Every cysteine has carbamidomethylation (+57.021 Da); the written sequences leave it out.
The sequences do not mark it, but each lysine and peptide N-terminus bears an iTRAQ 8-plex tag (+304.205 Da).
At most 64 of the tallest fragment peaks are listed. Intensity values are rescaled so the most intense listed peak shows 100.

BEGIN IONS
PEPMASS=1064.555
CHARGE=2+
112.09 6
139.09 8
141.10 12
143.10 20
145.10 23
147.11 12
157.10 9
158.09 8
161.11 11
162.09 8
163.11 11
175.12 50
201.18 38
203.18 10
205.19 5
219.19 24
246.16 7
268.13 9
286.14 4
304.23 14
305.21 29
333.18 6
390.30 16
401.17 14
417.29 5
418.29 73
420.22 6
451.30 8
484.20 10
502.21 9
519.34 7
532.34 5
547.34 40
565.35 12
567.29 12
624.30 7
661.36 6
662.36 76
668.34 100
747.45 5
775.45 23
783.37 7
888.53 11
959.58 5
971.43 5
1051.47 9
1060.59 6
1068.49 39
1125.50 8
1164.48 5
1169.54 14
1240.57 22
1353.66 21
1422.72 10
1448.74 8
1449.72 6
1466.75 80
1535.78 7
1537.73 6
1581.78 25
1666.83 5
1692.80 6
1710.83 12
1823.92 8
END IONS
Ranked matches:
1. IEDLLATPSTDTFSSAR: 0.99
Modified residues: only the fixed ones
Molecular formula: C85[13C]7H150N23[15N]O33
Matched intensity: 71%
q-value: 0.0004
Protein match: Uncharacterized protein (PTTT1_LOCUS39312, A0A8J9TIT4)
Protein's organism: Phaeodactylum tricornutum
Residues the ladder does not order: S9-T10
Ion assignments: {"112.09": "R-NH3 immonium", "158.09": "y1-NH3", "175.12": "y1", "246.16": "y2", "268.13": "int. TPS-H2O", "286.14": "int. TPS", "305.21": "whole tag", "333.18": "y3", "390.30": "a1", "401.17": "int. PSTD", "418.29": "b1", "420.22": "y4", "502.21": "int. PSTDT", "519.34": "a2", "547.34": "b2", "567.29": "y5", "662.36": "b3", "668.34": "y6", "747.45": "a4", "775.45": "b4", "783.37": "y7", "888.53": "b5", "959.58": "b6", "971.43": "y9", "1051.47": "y10-NH3", "1068.49": "y10", "1169.54": "y11", "1240.57": "y12", "1353.66": "y13", "1448.74": "y14-H2O", "1449.72": "y14-NH3", "1466.75": "y14", "1581.78": "y15", "1692.80": "y16-H2O", "1710.83": "y16"}

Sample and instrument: Derived from Phaeodactylum tricornutum. The sample: material: cells. Digest: trypsin. Mass spectrometer used: LTQ Orbitrap Velos.